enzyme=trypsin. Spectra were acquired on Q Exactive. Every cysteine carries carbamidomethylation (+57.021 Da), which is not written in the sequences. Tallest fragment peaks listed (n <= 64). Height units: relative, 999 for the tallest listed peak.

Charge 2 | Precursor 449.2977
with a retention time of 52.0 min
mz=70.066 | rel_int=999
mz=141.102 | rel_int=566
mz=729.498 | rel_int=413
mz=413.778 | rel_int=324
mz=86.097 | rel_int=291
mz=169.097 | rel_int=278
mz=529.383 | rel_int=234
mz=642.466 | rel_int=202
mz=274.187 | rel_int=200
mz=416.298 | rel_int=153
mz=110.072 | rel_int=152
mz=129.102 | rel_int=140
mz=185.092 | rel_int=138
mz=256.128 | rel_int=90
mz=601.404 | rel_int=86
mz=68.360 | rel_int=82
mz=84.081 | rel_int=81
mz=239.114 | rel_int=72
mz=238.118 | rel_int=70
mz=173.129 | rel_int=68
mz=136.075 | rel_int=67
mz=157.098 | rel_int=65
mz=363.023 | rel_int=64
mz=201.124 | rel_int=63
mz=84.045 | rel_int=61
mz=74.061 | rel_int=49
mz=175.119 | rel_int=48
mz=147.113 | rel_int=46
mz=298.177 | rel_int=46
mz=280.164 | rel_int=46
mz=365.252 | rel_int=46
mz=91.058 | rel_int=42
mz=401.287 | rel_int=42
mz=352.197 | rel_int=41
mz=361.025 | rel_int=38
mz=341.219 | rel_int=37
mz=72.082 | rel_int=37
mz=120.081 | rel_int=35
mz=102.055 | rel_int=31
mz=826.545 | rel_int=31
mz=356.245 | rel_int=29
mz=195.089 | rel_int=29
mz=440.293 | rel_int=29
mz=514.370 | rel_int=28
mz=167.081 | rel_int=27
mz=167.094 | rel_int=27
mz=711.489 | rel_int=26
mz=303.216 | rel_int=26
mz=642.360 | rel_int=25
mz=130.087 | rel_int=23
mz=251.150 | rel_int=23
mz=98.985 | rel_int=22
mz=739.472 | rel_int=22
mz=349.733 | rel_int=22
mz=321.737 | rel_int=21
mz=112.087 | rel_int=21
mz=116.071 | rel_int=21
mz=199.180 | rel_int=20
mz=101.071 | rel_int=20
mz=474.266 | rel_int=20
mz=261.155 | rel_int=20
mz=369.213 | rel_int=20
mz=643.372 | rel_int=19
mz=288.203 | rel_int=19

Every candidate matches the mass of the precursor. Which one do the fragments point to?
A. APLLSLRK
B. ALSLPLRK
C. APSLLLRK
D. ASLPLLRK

(C)
b and y ions matched in the spectrum: 8 for A, 5 for B, 13 for C and 7 for D.

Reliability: very high, 99%
Peak annotations: 70.066 immonium P, 84.081 immonium K-NH3, 86.097 immonium L/I, 112.087 immonium R-NH3, 129.102 y1-H2O+, 130.087 y1-NH3+, 141.102 a2+, 147.113 y1+, 157.098 int PS-CO, 167.081 int PS-H2O, 169.097 b2+, 173.129 int SL-CO, 185.092 int PS, 201.124 int SL, 238.118 b3-H2O+, 256.128 b3+, 280.164 int PSL-H2O, 298.177 int PSL, 303.216 y2+, 321.737 y5++, 341.219 a4+, 356.245 y6-H2O++, 365.252 y6++, 369.213 b4+, 413.778 y7++, 416.298 y3+, 440.293 prec-H2O++, 529.383 y4+, 642.466 y5+, 711.489 y6-H2O+, 729.498 y6+, 826.545 y7+